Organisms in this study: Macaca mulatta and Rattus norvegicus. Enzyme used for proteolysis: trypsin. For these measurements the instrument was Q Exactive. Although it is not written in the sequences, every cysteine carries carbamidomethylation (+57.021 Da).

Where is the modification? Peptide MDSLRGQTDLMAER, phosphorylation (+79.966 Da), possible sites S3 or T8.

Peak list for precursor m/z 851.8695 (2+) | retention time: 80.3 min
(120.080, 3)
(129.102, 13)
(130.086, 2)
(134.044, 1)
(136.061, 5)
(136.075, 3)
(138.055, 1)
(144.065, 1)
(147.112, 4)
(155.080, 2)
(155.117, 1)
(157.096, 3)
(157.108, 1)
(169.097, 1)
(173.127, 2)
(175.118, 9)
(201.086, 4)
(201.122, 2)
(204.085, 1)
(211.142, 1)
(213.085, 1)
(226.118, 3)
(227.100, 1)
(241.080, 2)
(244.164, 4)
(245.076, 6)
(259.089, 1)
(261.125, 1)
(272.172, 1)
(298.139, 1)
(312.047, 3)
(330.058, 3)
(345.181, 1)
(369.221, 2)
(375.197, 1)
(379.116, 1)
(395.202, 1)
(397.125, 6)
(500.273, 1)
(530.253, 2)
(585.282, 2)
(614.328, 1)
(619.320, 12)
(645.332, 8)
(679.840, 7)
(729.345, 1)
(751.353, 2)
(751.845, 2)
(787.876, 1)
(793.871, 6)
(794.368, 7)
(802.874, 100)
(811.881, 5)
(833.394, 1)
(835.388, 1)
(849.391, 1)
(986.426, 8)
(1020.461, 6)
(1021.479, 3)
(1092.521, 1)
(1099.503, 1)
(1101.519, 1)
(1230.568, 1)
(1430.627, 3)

S3 carries the modification: MDS[Phospho]LRGQTDLMAER. For y11^2 at 645.332 and y7 at 835.388, S3 gives a match and placement on T8 gives none.

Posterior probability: 99%
Peak identities: 175.118: y1 | 375.197: y3 | 619.320: y5 | 835.388: y7 | 645.332: y11^2 | 157.108: y1-18 | 679.840: y12-98^2 | 585.282: b5-98 | 986.426: b9-98 | 1430.627: b13-98 | 802.874: parent-98^2 | 201.086: int AE